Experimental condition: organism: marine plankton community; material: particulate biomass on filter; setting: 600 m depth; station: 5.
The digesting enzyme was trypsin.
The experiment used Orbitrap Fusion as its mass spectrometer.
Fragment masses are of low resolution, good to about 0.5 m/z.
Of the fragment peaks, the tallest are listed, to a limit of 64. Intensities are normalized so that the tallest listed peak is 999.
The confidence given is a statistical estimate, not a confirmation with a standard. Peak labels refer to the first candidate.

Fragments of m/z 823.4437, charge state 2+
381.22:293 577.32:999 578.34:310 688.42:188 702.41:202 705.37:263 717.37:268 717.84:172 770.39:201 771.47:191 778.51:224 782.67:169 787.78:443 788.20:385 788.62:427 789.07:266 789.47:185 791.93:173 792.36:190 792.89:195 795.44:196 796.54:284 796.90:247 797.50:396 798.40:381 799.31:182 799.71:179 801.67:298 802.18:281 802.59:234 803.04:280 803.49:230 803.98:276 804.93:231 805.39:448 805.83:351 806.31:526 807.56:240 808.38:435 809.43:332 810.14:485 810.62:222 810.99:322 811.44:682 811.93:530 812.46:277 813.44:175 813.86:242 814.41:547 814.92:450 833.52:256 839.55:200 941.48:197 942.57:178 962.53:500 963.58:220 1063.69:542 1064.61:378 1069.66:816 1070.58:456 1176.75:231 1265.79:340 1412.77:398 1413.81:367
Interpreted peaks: 577.32 (y5), 1069.66 (b9), 814.41 (p-H2O++), 1063.69 (y9), 962.53 (y8), 1070.58 (b9 iso1), 1412.77 (b12), 1064.61 (y9 iso1), 1413.81 (b12 iso1), 1265.79 (b11), 578.34 (y5 iso1), 381.22 (y3), 796.54 (b7-NH3), 717.37 (y12++), 705.37 (y6), 833.52 (y7), 1176.75 (y10), 963.58 (y8 iso1), 941.48 (b8), 795.44 (b7-H2O), 688.42 (y6-NH3)
Candidate peptides:
* VLEQLTEQQPVFSK (confidence 0.99)
Modifications: none; Chemical formula: C74H120N18O24; Calculated monoisotopic mass: 1644.8723 Da; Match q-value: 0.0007; Order not shown by the fragments: V1-L2, E3-Q4, P10-V11, S13-K14